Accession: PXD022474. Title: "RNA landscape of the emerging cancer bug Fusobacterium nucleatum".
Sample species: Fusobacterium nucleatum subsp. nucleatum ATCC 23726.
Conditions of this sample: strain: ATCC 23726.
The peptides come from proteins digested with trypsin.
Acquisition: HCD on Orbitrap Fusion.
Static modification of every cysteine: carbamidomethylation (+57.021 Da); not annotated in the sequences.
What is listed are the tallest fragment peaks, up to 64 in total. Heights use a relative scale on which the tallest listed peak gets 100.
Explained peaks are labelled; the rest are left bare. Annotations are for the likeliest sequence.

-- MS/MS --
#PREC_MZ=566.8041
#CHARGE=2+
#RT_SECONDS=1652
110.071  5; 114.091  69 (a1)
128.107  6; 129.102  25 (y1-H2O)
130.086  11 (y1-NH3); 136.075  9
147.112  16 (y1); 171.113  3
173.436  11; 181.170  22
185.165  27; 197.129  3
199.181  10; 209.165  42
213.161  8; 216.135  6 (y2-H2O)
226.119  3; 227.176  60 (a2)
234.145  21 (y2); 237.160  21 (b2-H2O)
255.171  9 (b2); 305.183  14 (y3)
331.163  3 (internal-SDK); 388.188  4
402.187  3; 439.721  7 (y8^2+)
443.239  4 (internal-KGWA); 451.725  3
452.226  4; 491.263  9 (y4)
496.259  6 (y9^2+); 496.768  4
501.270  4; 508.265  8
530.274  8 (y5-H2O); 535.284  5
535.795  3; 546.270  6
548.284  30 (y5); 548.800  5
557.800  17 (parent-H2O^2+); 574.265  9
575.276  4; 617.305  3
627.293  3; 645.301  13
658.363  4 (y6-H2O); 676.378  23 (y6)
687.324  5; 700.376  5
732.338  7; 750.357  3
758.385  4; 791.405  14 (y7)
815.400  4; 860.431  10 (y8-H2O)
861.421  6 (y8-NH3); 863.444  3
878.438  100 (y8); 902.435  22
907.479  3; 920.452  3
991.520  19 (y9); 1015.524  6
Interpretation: (+42.01)-VLSDKGWASK, fairly confident
Calculated monoisotopic mass: 1131.5924 Da
Explained intensity: 63%
Backbone bonds with an ion: 9 of 9
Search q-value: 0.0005
Protein's organism: Fusobacterium nucleatum